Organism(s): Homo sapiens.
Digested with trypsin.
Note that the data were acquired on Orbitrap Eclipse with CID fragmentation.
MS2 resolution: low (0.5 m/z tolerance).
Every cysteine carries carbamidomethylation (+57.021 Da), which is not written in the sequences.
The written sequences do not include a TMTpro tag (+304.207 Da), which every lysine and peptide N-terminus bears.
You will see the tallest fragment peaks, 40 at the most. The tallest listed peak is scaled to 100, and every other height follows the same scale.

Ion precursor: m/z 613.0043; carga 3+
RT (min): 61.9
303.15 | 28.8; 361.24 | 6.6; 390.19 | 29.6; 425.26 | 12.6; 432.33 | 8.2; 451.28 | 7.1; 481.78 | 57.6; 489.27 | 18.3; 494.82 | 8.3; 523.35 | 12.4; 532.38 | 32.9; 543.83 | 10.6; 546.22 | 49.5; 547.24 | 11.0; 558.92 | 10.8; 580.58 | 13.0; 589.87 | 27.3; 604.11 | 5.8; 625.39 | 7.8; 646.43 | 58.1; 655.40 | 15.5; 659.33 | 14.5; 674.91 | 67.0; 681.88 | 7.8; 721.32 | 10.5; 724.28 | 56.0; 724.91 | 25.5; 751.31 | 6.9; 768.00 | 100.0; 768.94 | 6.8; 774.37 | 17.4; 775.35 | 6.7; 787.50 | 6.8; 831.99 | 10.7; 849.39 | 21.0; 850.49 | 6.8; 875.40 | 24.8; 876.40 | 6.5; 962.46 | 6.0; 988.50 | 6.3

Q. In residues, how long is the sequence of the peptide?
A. 15 amino acid residues.

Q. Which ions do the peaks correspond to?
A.
mz,ion
303.15,y3+
390.19,y4+
489.27,y5+
546.22,y6+
659.33,y7+
774.37,y8+
875.40,y9+
988.50,y10+
494.82,y10++
558.92,y11++
721.32,b4+
361.24,b4++
849.39,b5+
425.26,b5++
962.46,b6+
481.78,b6++
532.38,b7++
589.87,b8++
646.43,b9++
674.91,b10++
724.28,b11++
768.00,b12++
831.99,b14++
523.35,b7-H2O++
787.50,b13-H2O++
547.24,y6+ iso1
775.35,y8+ iso1
850.49,b5+ iso1
876.40,y9+ iso1

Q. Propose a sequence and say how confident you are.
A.
  SDTLQITDLGVSGAR, 0.99

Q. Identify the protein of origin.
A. Microtubule-associated protein 2 (MAP2, P11137), residues 1252 to 1266.